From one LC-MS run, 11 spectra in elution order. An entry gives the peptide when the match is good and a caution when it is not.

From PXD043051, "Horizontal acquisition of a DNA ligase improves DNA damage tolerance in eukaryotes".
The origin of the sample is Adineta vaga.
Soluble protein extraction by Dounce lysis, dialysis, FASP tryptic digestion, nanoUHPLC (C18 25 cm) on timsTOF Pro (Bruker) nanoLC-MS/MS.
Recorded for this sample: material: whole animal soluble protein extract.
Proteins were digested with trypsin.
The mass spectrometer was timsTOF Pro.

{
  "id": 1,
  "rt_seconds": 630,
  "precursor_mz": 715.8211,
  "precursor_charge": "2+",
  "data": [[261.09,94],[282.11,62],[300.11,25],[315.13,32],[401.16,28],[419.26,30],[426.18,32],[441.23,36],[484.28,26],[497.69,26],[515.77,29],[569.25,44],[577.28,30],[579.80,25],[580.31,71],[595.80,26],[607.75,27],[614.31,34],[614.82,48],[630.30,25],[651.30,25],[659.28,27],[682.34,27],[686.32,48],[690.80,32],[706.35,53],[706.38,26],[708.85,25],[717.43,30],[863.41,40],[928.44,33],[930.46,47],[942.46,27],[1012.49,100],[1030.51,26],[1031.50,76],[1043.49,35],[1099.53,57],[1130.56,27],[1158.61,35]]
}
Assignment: MEASANNMYK(+57.02)SK
Assignment confidence: speculative, 35%
Peak assignments:
- 261.09: b2+
- 401.16: b4-H2O+
- 419.26: y3+
- 577.28: y10-NH3++
- 1012.49: y8+
- 1099.53: y9+

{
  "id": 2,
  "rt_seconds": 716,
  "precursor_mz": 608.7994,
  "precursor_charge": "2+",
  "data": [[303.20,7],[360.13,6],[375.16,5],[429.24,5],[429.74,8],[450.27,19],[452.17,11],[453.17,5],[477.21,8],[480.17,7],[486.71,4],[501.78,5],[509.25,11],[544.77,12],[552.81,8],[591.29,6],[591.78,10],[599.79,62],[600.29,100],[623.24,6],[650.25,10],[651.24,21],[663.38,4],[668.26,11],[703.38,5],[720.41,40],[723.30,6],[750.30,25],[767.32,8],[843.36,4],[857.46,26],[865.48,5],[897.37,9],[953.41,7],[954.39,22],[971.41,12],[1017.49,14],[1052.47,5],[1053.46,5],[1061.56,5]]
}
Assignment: NAC(+71.04)HGNVFGVK
Assignment confidence: fair, 70%
Peak assignments:
- 303.20: y3+
- 360.13: b3+
- 375.16: b7-H2O++
- 450.27: y4+
- 477.21: b9-H2O++
- 480.17: b4-NH3+
- 599.79: precursor-H2O++
- 600.29: precursor-NH3++
- 650.25: b6-H2O+
- 651.24: b6-NH3+
- 663.38: y6+
- 668.26: b6+
- 703.38: y7-NH3+
- 720.41: y7+
- 750.30: b7-NH3+
- 767.32: b7+
- 857.46: y8+
- 897.37: b8-NH3+
- 953.41: b9-H2O+
- 954.39: b9-NH3+
- 971.41: b9+
- 1052.47: b10-H2O+
- 1053.46: b10-NH3+

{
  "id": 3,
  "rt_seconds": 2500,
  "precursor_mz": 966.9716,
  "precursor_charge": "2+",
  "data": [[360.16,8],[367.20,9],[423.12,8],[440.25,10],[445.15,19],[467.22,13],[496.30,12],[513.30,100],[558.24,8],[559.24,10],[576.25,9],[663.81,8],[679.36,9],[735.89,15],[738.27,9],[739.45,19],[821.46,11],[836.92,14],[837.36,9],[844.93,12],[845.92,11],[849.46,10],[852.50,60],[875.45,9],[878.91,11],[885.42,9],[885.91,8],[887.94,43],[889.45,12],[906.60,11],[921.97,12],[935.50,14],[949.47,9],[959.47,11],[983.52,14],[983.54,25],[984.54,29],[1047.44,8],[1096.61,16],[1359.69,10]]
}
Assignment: none found

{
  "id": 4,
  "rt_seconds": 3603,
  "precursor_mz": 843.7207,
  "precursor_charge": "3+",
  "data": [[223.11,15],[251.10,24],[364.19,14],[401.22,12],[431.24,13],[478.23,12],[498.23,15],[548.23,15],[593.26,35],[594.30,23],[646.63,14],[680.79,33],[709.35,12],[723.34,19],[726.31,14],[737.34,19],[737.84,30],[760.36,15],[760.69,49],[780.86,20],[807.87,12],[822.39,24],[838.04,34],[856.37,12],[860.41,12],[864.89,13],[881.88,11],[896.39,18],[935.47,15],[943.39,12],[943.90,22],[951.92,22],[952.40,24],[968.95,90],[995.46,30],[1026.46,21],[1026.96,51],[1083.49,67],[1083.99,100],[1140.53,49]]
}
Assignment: SYLNDPINDATFFNGC(+57.02)NK(+57.02)PER
Assignment confidence: speculative, 30%
Close rivals: SYLNDPIND(+57.02)ATFFNGC(+57.02)NKPER (speculative, 5%)
The site of the modification is ambiguous.
Peak assignments under the best match:
- 223.11: a2+
- 251.10: b2+
- 364.19: b3+
- 401.22: y3+
- 478.23: b4+
- 593.26: b5+
- 760.36: y19+++
- 838.04: precursor-NH3+++
- 860.41: y6+
- 968.95: y16++
- 1026.46: y17++
- 1026.96: y17++ 13C
- 1083.49: y18++
- 1083.99: y18++ 13C

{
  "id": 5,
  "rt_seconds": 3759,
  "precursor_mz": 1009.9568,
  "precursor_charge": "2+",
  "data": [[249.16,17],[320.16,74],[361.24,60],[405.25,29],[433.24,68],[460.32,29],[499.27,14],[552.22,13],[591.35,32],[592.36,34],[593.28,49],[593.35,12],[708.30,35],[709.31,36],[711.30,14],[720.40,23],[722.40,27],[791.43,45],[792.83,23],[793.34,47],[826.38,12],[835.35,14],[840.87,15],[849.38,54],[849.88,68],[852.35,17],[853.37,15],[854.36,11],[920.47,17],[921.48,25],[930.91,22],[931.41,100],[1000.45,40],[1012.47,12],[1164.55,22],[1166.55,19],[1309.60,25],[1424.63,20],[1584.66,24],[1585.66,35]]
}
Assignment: GVYIC(+57.02)DGSTEEAEM(+15.99)VTIK isolated at M+1
Assignment confidence: good, 90%
Modified residues: carbamidomethylation on C5 and oxidation on M14; Formula: C84H136N20O33S2
Peak assignments:
- 320.16: b3+
- 361.24: y3+
- 405.25: a4+
- 433.24: b4+
- 460.32: y4+
- 593.28: b5+
- 708.30: b6+
- 709.31: b6+ 13C
- 793.34: y14++
- 840.87: y15-H2O++
- 849.88: y15++
- 852.35: b8+
- 931.41: y16++
- 1000.45: precursor-H2O++
- 1166.55: y10+
- 1585.66: y14+

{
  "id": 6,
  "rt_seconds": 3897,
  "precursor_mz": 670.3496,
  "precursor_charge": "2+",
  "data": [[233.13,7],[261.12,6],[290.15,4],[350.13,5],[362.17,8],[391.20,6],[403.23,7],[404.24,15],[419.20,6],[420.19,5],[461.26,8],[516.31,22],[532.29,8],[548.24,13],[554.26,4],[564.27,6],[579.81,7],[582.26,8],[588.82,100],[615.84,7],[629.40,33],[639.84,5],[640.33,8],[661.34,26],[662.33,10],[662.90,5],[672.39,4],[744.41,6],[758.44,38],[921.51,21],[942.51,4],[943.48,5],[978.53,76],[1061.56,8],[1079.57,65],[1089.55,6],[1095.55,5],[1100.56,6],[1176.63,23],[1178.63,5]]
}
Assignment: unknown

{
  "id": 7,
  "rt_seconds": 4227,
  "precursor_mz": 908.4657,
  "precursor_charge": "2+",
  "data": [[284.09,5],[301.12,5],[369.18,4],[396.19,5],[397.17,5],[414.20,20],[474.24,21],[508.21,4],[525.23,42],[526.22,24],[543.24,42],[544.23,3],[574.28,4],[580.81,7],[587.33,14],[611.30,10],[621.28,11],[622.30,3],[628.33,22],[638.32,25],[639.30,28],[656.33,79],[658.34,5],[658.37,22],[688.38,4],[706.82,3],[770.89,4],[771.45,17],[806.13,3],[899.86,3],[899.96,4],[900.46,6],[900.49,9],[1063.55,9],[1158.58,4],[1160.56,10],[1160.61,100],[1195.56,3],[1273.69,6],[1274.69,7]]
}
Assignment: unidentified

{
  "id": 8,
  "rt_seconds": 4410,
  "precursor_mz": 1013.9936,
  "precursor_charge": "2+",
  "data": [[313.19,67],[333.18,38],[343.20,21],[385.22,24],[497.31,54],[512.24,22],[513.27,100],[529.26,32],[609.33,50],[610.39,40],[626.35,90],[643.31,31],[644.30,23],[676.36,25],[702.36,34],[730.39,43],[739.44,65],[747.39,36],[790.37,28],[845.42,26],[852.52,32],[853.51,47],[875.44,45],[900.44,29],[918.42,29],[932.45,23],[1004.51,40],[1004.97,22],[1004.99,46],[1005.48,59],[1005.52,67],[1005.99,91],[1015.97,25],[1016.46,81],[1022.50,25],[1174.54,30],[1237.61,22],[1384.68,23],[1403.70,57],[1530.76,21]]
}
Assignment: unidentified

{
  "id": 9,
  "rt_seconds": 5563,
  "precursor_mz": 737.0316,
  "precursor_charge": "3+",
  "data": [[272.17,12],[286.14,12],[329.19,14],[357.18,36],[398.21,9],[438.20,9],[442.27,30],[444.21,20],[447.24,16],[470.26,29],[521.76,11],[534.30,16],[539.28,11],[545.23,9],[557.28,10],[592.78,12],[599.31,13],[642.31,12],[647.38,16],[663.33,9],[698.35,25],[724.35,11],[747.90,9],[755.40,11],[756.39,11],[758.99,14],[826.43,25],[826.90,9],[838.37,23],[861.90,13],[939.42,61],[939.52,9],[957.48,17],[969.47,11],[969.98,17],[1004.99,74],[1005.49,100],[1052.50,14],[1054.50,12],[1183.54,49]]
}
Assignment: no reliable match

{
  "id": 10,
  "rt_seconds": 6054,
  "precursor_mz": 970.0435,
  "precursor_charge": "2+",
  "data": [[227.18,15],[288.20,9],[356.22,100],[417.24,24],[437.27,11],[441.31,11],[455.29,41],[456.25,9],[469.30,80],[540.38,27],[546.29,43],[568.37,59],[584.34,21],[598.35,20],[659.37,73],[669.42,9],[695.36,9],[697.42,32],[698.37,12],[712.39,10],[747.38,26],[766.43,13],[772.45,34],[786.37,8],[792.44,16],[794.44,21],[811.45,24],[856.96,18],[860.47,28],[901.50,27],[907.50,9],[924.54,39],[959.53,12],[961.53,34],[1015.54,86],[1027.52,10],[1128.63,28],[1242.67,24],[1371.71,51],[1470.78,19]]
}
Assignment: LIEIVENINEIVE(+14.02)ELR
Assignment confidence: tentative, 40%
Peak assignments:
- 227.18: b2+
- 288.20: y2+
- 356.22: b3+
- 417.24: y3+
- 441.31: a4+
- 455.29: int. IEIV
- 456.25: int. IVEN
- 469.30: b4+
- 540.38: a5+
- 568.37: b5+
- 659.37: y5+
- 669.42: a6+
- 697.42: b6+
- 772.45: y6+
- 792.44: y13++
- 794.44: b7-NH3+
- 811.45: b7+
- 856.96: y14++
- 901.50: y7+
- 924.54: b8+
- 961.53: precursor-NH3++
- 1015.54: y8+
- 1128.63: y9+
- 1242.67: y10+
- 1371.71: y11+
- 1470.78: y12+

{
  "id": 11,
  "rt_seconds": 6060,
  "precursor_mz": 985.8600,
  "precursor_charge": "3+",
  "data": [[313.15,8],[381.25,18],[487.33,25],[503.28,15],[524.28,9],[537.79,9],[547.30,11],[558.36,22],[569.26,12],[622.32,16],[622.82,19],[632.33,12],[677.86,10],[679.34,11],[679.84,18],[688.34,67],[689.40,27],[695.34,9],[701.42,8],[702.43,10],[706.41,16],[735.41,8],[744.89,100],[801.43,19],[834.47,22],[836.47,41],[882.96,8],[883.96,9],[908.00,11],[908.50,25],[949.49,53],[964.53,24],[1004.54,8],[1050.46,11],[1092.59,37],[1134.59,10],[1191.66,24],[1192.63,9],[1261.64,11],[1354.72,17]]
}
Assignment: VPLAPEIQDPAQN(+0.98)LLYVQQFMANLLK isolated at M+1
Assignment confidence: tentative, 55%
Close rivals: VPLAPEIQ(+0.98)DPAQNLLYVQQFMANLLK isolated at M+1 (speculative, 15%); VPLAPEIQDPAQ(+0.98)NLLYVQQFMANLLK isolated at M+1 (speculative, 10%); VPLAPEIQDPAQNLLYVQQFMANLLK isolated at M+2 (speculative, 10%)
Either deamidation, or the instrument picked a heavier isotope.
Peak assignments under the best match:
- 381.25: b4+
- 487.33: y4+
- 558.36: y5+
- 677.86: y11++
- 689.40: y6+
- 702.43: b7-H2O+
- 836.47: y7+
- 964.53: y8+
- 1092.59: y9+
- 1191.66: y10+
- 1354.72: y11+